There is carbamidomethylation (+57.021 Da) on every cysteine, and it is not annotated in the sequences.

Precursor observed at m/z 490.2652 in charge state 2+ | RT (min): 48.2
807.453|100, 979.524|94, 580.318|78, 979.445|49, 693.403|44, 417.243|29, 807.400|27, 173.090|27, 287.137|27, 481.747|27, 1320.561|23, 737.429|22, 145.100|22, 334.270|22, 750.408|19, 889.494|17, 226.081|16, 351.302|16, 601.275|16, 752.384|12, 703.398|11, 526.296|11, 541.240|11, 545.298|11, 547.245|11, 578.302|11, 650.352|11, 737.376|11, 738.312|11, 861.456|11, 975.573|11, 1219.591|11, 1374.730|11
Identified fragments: 807.453 = y6, 979.524 = p, 580.318 = y4, 693.403 = y5, 417.243 = y3, 173.090 = b2, 287.137 = b3, 481.747 = p-NH3 2+, 145.100 = a2, 861.456 = y7-NH3
Proposed peptide: TANLYLER
Conf.: 99%
Modifications: none
Elemental formula: C43H70N12O14
Calculated mass: 978.5134 Da
Precursor mass error: +2.4 ppm
Explained intensity: 55%
Backbone bonds with an ion: 4 of 7
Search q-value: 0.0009
Taxon: Fasciola hepatica
Residues the ladder does not order: T1-A2, L6-R8

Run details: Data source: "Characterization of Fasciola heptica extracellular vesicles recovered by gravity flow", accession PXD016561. Source organism: Fasciola hepatica. The protein sample was treated with trypsin for digestion.